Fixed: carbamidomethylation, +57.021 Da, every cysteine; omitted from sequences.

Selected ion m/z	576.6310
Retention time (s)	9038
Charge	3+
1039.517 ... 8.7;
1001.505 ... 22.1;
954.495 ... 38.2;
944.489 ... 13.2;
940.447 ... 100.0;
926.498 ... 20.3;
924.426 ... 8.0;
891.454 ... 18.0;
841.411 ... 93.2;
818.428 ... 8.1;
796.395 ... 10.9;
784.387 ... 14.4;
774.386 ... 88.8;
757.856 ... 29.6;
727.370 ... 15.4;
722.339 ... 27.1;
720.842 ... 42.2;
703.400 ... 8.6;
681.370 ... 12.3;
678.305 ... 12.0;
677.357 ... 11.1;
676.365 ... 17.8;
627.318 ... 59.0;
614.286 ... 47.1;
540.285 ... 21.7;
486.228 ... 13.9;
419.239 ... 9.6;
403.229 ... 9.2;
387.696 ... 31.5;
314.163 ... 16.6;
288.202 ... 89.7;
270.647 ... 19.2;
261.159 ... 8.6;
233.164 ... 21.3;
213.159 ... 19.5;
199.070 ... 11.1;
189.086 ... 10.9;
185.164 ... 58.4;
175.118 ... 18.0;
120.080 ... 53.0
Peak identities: y1 +R 175.118; y2 +I 288.202; y3 +D 403.229; y4 +H 540.285; y4^2+ 270.647; y5 +S 627.318; y5^2+ 314.163; y6 +F 774.386; y6^2+ 387.696; y8 +GI 944.489; y9 +G 1001.505; b4 486.228; b5 +Q 614.286; b6 +L 727.370; b7 +G 784.387; b8 +G 841.411; b9 +I 954.495; b13^2+ 720.842; b2-NH3^2+ 120.080; a9 926.498; int(IF-CO) 233.164; int(IF) 261.159
Peptide candidates:
1. VRDDQLGGIFSHDIR [confident]
Modifications: none
Calculated mass: 1726.8751 Da
Precursor error: -2.3 ppm
Explained intensity: 66%
Backbone bonds with an ion: 11 of 14
Order not shown by the fragments: V1-D4

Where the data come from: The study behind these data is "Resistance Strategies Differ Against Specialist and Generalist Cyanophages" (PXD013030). The enzyme used for digestion was trypsin. Setup: Q Exactive, HCD.